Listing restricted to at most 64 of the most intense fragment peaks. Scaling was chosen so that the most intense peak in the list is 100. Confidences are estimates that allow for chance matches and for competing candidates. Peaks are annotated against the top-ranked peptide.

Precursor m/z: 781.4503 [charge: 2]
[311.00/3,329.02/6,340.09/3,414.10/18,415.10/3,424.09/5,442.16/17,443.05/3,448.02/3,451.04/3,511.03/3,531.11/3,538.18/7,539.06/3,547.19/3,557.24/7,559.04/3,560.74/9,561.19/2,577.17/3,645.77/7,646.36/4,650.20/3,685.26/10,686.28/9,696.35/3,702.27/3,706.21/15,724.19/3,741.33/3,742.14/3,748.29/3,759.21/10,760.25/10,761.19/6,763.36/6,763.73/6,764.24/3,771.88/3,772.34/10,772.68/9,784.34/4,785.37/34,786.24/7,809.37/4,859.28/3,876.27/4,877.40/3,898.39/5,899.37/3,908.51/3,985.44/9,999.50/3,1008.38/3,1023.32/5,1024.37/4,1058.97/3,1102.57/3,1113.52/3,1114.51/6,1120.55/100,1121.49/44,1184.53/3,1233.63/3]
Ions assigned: {"696.35": "y6", "809.37": "y7 +L", "908.51": "y8 +V", "1120.55": "y10 +PD", "560.74": "y10++", "1233.63": "y11 +I", "329.02": "b4", "442.16": "b5 +I", "1102.57": "y10-H2O", "311.00": "b4-H2O", "424.09": "b5-H2O", "414.10": "a5", "772.34": "precursor-H2O++", "443.05": "b5 isotope", "1121.49": "y10 isotope"}
Potential peptides:
#1 TGLGIPDVLEAIVHK, 0.99
Chemical formula: C71H120N18O21 | Calculated mass: 1560.8875 Da

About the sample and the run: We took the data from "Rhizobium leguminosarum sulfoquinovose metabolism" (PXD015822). The sample was sourced from Rhizobium cf. leguminosarum. Recorded for this sample: material: whole cell lysate; treatment: sulfoquinovose. Digestion: trypsin. Instrument and fragmentation method: LTQ Orbitrap Elite, CID. Fragment m/z values are accurate only to about 0.5.